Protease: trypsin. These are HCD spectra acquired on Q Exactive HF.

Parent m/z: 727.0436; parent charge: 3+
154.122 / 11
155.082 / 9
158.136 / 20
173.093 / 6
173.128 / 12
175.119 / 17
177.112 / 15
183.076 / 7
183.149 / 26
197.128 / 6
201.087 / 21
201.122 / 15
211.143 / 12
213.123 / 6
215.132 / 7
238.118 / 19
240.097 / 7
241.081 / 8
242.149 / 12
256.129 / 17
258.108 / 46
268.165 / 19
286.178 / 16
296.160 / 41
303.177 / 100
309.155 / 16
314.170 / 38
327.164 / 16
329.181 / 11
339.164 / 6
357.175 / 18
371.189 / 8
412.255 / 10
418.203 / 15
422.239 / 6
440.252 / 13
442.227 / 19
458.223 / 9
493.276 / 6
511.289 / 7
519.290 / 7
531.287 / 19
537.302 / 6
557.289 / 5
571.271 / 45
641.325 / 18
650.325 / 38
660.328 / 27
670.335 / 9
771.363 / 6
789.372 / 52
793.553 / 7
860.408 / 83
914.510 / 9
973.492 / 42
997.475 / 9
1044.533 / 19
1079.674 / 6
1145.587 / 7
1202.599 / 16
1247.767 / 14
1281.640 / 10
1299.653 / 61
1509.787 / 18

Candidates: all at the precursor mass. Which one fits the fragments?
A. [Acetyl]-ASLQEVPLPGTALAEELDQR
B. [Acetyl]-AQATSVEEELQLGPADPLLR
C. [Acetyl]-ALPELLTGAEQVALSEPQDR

A.

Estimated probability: 99%
Interpreted peaks:
mz,ion
175.119,y1 +R
303.177,y2 +Q
418.203,y3 +D
531.287,y4 +L
660.328,y5 +E
789.372,y6 +E
860.408,y7 +A
973.492,y8 +L
1044.533,y9 +A
1145.587,y10 +T
1202.599,y11 +G
1299.653,y12 +P
650.325,y12 2+
1509.787,y14 +PL
201.087,b2 +[Acetyl]-AS
314.170,b3 +L
442.227,b4 +Q
571.271,b5 +E
670.335,b6 +V
771.363,y6-H2O
1281.640,y12-H2O
641.325,y12-H2O 2+
183.076,b2-H2O
296.160,b3-H2O
173.093,a2
286.178,a3
155.082,internal PG
173.128,internal SL-CO
183.149,internal PL-CO
197.128,internal VP
201.122,internal SL
211.143,internal PL
238.118,internal PGT-H2O
240.097,internal QE-H2O
242.149,internal LQ
256.129,internal PGT
258.108,internal QE
268.165,internal LPG
327.164,internal PGTA
329.181,internal SLQ
339.164,internal QEV-H2O
357.175,internal QEV
371.189,internal LQE
440.252,internal PGTAL
458.223,internal SLQE
511.289,internal PGTALA
537.302,internal PLPGTA